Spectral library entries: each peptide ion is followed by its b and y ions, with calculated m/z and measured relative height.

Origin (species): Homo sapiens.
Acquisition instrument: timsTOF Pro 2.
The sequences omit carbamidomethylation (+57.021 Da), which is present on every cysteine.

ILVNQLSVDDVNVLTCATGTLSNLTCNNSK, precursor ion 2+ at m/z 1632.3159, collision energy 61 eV
681.429 100 b6
723.309 66 y6
768.461 91 b7
950.436 98 y8
1037.468 45 y9
1097.584 62 b10

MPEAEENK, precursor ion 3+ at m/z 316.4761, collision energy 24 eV
295.643 71 y5 2+
358.143 38 b3
408.690 58 y7 2+
590.278 64 y5
719.321 100 y6

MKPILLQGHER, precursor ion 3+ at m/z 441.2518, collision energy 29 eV
304.162 6 y2
370.196 19 y6 2+
426.738 7 y7 2+
441.220 26 y3
470.280 5 b4
483.280 14 y8 2+
498.242 26 y4
531.806 16 y9 2+
583.364 9 b5
626.300 100 y5
696.448 9 b6
739.385 82 y6
824.506 5 b7
852.469 86 y7
881.528 4 b8
965.553 40 y8
1062.605 7 y9

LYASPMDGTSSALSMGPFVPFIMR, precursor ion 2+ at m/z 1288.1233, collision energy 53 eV
277.155 66 b2
419.243 57 y3
435.224 74 b4
663.317 100 b6
663.365 39 y5
909.502 54 y7
1006.554 42 y8
1569.692 19 b16

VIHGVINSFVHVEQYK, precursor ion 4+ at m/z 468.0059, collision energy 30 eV
310.176 36 y2
350.219 60 b3
367.221 32 b7 2+
402.206 33 y6 2+
407.240 100 b4
438.235 28 y3
451.740 30 y7 2+
484.272 46 b9 2+
506.309 50 b5
525.274 31 y8 2+
567.277 74 y4
568.790 59 y9 2+
619.393 24 b6
625.812 38 y10 2+
666.346 21 y5
803.405 23 y6
885.470 16 y15 2+
902.473 14 y7
1049.542 3 y8

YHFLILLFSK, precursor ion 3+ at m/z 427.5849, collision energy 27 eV
301.130 73 b2
381.213 33 y3
448.198 100 b3
494.297 43 y4
561.282 56 b4
607.381 97 y5
674.366 64 b5

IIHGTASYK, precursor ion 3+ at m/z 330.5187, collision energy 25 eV
234.626 5 y4 2+
310.176 60 y2
364.234 44 b3
382.190 100 y7 2+
397.208 32 y3
421.256 45 b4
468.245 38 y4
522.303 50 b5
569.293 33 y5
626.314 77 y6
763.373 56 y7

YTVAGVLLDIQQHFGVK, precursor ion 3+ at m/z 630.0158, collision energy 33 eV
265.118 38 b2
303.203 100 y3
435.224 44 b4
450.271 39 y4
478.769 48 y8 2+
492.245 69 b5
536.283 32 y9 2+
587.330 57 y5
591.314 34 b6
592.825 42 y10 2+
649.367 74 y11 2+
704.398 45 b7
715.389 33 y6
727.412 81 y13 2+
762.930 64 y14 2+
812.464 39 y15 2+
817.482 30 b8
843.447 30 y7
862.988 59 y16 2+
956.531 27 y8
1071.558 51 y9
1184.642 45 y10
1297.726 16 y11

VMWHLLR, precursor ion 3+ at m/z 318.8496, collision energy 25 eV
269.677 100 y4 2+
288.203 57 y2
401.287 70 y3
538.346 52 y4
724.425 69 y5

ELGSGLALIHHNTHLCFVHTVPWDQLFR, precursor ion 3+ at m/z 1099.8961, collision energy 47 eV
563.330 100 y4
628.330 23 b7
740.886 62 b14 2+
741.414 61 b8
864.436 10 y6
961.489 56 y7
991.557 80 b10
1060.557 38 y8
1069.042 9 b19 2+
1085.536 96 y17 2+
1161.605 70 y9
1169.100 51 b21 2+
1279.137 79 y20 2+
1298.664 67 y10
1371.198 70 y22 2+

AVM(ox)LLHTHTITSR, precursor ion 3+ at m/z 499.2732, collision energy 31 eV
318.148 75 b3
476.283 76 y4
533.294 97 y9 2+
544.316 42 b5
577.330 100 y5
589.836 65 y10 2+
617.834 66 b11 2+
661.350 65 b12 2+
663.353 63 y11 2+
714.389 54 y6
782.423 31 b7
815.437 98 y7
952.496 49 y8